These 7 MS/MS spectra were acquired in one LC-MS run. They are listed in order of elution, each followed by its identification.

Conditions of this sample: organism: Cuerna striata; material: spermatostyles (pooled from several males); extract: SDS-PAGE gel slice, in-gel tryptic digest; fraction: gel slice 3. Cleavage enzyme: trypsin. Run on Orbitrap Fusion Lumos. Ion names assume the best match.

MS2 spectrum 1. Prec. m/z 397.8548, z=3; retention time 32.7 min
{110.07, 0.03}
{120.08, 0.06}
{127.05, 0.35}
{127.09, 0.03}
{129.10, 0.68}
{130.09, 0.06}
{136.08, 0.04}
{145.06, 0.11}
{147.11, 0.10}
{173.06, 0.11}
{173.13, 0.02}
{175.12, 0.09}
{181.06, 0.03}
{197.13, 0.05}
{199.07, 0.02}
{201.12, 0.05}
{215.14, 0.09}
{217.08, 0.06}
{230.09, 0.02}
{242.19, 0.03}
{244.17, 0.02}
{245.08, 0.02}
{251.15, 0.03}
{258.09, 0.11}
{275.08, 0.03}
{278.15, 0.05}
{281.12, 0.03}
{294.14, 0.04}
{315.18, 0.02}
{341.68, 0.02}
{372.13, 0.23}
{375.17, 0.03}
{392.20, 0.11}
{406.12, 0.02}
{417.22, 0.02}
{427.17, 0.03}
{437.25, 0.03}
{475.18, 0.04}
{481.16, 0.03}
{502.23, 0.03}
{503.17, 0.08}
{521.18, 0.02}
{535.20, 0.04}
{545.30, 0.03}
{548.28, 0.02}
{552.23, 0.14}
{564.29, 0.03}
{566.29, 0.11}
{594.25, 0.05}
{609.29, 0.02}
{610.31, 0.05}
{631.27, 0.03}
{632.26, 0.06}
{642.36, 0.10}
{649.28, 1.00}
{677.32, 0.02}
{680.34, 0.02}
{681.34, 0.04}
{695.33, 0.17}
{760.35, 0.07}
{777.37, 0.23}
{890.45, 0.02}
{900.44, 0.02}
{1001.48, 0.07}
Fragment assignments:
- y1-H2O+, 129.10
- y1-NH3+, 130.09
- a2+, 145.06
- y1+, 147.11
- b2+, 173.06
- internal DE-CO, 217.08
- internal PC(+57.02)-CO, 230.09
- internal LK, 242.19
- internal DE, 245.08
- internal PC(+57.02), 258.09
- internal C(+57.02)N, 275.08
- y2+, 278.15
- internal PC(+57.02)N, 372.13
- y3-NH3+, 375.17
- y3+, 392.20
- internal C(+57.02)NM, 406.12
- internal PC(+57.02)NM, 503.17
- y4-NH3+, 535.20
- y4+, 552.23
- y5-NH3+, 632.26
- y5+, 649.28
- y6-NH3+, 760.35
- y6+, 777.37
- y7+, 890.45
- y8-H2O+, 1001.48
Best hit: GDELKPC(+57.02)NMK
Confidence: 99%
Precursor mass error: +0.2 ppm | Matched intensity: 64% | Bond coverage: 8 of 9 | Order not shown by the fragments: G1-D2

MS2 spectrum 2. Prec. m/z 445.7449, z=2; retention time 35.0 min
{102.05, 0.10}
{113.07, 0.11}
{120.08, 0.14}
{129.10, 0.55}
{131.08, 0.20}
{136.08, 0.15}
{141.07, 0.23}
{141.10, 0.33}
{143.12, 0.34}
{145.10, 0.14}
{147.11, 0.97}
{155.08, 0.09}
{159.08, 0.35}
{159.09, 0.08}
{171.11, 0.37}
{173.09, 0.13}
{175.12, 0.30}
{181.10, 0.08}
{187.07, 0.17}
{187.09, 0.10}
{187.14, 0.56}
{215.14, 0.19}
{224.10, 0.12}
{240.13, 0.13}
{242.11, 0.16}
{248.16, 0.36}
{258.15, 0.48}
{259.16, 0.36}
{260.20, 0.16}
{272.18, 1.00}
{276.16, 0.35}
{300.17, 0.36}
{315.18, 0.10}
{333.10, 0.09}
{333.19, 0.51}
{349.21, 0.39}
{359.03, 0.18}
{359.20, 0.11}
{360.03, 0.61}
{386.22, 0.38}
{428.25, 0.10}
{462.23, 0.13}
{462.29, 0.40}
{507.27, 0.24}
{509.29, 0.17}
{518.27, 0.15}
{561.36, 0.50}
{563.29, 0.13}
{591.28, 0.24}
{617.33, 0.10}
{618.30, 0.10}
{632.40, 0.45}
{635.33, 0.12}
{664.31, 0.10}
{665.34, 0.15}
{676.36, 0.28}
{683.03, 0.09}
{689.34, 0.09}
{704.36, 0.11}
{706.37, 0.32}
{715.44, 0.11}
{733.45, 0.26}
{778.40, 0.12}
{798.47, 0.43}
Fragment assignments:
- Imm-E, 102.05
- y1-H2O+, 129.10
- y1+, 147.11
- a2+, 187.14
- b2+, 215.14
- y2+, 248.16
- y3-H2O+, 359.20
- y7-H2O++, 386.22
- y6+, 676.36
Best hit: TLAVEETK
Confidence: 90%
Precursor mass error: -0.5 ppm | Matched intensity: 21% | Bond coverage: 3 of 7 | Order not shown by the fragments: T1-L2, A3-E6

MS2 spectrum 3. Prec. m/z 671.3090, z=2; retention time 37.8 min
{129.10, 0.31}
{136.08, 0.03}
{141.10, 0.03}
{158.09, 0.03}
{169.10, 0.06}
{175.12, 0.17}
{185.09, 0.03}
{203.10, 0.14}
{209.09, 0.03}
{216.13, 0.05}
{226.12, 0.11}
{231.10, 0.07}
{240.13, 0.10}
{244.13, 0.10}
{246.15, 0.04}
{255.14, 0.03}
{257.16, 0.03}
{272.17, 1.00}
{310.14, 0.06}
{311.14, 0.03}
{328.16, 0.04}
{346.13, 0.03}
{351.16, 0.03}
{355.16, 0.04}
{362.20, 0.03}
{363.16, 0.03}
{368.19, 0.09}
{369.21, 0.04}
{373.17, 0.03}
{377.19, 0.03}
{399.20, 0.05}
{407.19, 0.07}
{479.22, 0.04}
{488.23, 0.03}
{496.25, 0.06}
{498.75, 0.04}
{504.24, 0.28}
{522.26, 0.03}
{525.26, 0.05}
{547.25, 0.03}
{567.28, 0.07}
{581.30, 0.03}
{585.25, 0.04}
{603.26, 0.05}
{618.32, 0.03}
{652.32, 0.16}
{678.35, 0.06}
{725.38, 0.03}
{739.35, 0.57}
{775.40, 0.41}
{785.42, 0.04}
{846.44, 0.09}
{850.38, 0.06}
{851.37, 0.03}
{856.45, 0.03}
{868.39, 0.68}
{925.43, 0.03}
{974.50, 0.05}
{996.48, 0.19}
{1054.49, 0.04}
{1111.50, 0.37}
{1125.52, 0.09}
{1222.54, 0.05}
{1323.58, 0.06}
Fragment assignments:
- y1-NH3+, 158.09
- y1+, 175.12
- a2+, 203.10
- b2+, 231.10
- internal DK, 244.13
- y2+, 246.15
- b3+, 346.13
- internal EDK-H2O, 355.16
- internal SFQ, 363.16
- internal EDK, 373.17
- y3+, 377.19
- y4-NH3+, 488.23
- y8++, 498.75
- y9-H2O++, 547.25
- b5-H2O+, 585.25
- b5+, 603.26
- y5+, 652.32
- y6+, 739.35
- y7-H2O+, 850.38
- y7-NH3+, 851.37
- y7+, 868.39
- y8+, 996.48
- y9+, 1111.50
- y10-H2O+, 1222.54
Best hit: TEDKESFQMAR
Confidence: 99%
Precursor mass error: +0.3 ppm | Matched intensity: 45% | Bond coverage: 8 of 10 | Order not shown by the fragments: T1-E2, F7-Q8
Looks chimeric with: SKAEAESLYQSK (2+), giving b2+ 216.13, y3+ 362.20, y4+ 525.26, y6+ 725.38, y9+ 1054.49

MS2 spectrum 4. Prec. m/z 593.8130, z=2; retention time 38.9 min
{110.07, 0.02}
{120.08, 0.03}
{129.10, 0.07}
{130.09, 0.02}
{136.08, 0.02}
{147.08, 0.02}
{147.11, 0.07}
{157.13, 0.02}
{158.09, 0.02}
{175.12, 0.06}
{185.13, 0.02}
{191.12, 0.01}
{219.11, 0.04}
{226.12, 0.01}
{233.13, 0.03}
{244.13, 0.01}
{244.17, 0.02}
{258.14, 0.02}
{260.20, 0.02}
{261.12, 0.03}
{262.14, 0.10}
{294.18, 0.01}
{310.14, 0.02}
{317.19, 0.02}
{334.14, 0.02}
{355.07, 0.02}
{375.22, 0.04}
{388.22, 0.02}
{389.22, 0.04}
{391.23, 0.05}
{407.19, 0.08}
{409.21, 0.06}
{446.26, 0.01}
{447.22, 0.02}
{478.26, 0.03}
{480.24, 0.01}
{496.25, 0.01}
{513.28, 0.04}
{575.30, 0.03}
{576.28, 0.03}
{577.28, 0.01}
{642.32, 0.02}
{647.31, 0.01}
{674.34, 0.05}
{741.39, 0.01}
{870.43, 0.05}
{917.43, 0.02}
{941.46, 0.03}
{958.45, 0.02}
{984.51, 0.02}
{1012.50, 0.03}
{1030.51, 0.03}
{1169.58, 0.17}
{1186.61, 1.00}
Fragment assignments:
- y1-NH3+, 158.09
- y1+, 175.12
- y3+, 317.19
- b4-NH3+, 496.25
- b4+, 513.28
- b5+, 642.32
- y6+, 674.34
- b6+, 741.39
- b7+, 870.43
- y8+, 917.43
- b8+, 941.46
- a9+, 984.51
- b9+, 1012.50
- y9+, 1030.51
- precursor+, 1186.61
Best hit: RLQDEVEAAR
Confidence: 90%
Precursor mass error: +1.1 ppm | Matched intensity: 52% | Bond coverage: 8 of 9 | Order not shown by the fragments: Q3-D4

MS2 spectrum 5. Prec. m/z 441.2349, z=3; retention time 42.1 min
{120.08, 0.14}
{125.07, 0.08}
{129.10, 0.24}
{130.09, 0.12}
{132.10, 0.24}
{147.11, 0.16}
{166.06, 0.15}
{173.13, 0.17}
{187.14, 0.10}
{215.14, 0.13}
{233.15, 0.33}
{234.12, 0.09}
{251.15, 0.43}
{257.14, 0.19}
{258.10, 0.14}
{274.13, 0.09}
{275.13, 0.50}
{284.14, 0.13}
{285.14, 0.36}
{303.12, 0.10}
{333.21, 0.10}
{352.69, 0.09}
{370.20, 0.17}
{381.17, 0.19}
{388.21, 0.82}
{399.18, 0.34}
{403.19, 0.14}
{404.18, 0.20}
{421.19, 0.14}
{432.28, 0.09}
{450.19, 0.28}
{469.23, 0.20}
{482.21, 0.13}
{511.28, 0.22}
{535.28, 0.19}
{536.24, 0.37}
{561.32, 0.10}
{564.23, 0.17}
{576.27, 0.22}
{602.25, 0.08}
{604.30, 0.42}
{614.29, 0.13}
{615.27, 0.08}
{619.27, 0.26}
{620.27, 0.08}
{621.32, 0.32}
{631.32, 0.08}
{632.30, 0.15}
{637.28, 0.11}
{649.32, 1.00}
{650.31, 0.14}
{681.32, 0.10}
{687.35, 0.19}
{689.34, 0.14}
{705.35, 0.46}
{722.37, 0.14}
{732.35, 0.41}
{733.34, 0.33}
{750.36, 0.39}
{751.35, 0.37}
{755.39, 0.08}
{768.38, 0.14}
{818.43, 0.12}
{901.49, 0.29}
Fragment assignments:
- y1-H2O+, 129.10
- y1-NH3+, 130.09
- y1+, 147.11
- y3+, 333.21
- b3-H2O+, 403.19
- y4+, 432.28
- y5+, 561.32
- b5-H2O+, 615.27
- y8+, 901.49
Best hit: HPWPDKEVSVK
Confidence: 90%
Precursor mass error: +0.2 ppm | Matched intensity: 9% | Bond coverage: 5 of 10 | Order not shown by the fragments: H1-W3, P4-K6, S9-V10

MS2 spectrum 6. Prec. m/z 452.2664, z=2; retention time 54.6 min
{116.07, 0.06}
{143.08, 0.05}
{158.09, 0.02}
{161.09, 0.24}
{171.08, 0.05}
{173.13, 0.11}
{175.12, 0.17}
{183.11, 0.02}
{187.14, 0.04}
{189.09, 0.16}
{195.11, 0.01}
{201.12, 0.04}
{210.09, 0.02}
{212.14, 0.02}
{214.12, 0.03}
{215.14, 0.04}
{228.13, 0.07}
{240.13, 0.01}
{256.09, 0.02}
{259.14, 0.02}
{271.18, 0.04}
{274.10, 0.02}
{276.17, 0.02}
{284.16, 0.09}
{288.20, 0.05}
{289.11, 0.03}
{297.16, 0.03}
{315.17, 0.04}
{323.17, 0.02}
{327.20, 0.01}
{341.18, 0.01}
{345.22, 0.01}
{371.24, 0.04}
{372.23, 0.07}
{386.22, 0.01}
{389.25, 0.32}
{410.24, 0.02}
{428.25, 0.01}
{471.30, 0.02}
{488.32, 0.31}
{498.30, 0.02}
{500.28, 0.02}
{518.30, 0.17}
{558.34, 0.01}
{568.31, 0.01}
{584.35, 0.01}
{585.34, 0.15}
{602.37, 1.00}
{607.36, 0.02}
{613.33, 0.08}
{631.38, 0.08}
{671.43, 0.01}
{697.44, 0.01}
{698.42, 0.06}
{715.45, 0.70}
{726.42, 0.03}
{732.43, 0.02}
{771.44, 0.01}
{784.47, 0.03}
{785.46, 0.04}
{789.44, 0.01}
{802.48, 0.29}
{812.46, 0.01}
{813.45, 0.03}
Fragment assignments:
- y1-NH3+, 158.09
- a2+, 161.09
- b2-H2O+, 171.08
- internal SL-CO, 173.13
- y1+, 175.12
- internal SL-H2O, 183.11
- internal TL-CO, 187.14
- b2+, 189.09
- internal SL, 201.12
- internal NV, 214.12
- internal TL, 215.14
- internal LN, 228.13
- y2-NH3+, 271.18
- b3-H2O+, 284.16
- y2+, 288.20
- internal SLN-H2O, 297.16
- internal SLN, 315.17
- internal LNV, 327.20
- y3-H2O+, 371.24
- y3-NH3+, 372.23
- y3+, 389.25
- internal LNVT, 428.25
- y4-NH3+, 471.30
- y4+, 488.32
- y5-H2O+, 584.35
- y5-NH3+, 585.34
- y5+, 602.37
- y6-H2O+, 697.44
- y6-NH3+, 698.42
- y6+, 715.45
- y7-H2O+, 784.47
- y7-NH3+, 785.46
- y7+, 802.48
Best hit: TSLNVTLR
Confidence: 99%
Precursor mass error: -0.3 ppm | Matched intensity: 82% | Bond coverage: 7 of 7 | Order not shown by the fragments: none

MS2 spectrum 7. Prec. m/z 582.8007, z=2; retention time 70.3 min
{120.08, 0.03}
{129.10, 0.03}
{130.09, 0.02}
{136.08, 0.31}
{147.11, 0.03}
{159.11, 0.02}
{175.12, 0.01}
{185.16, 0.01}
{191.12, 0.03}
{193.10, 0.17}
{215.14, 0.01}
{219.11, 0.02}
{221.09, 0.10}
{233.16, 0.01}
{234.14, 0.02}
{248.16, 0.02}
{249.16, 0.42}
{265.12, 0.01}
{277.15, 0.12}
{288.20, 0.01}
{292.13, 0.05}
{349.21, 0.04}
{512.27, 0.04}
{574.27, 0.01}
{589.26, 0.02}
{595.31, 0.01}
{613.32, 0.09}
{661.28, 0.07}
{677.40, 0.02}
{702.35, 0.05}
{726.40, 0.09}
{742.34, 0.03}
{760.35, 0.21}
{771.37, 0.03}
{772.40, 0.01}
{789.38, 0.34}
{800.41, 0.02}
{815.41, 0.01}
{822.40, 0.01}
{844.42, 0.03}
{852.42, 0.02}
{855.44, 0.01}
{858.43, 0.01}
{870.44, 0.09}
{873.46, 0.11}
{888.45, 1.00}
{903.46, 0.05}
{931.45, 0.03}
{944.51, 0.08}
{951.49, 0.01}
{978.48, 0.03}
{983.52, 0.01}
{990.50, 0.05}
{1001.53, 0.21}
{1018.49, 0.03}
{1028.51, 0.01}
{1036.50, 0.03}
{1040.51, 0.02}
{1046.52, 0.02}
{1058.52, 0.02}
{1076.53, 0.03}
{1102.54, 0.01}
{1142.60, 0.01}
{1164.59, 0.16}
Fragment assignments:
- Imm-F, 120.08
- y1-H2O+, 129.10
- y1-NH3+, 130.09
- Imm-Y, 136.08
- y1+, 147.11
- a2+, 193.10
- b2+, 221.09
- y2+, 248.16
- b3+, 292.13
- y3+, 349.21
- y4+, 512.27
- y5-H2O+, 595.31
- y5+, 613.32
- y6+, 726.40
- y8+, 944.51
- a9+, 990.50
- b9+, 1018.49
- precursor+, 1164.59
Best hit: GYAFITYTTK
Confidence: 90%
Alternative assignments: YGAFITYTTK (5%)
Precursor mass error: +0.5 ppm | Matched intensity: 29% | Bond coverage: 8 of 9 | Order not shown by the fragments: G1-Y2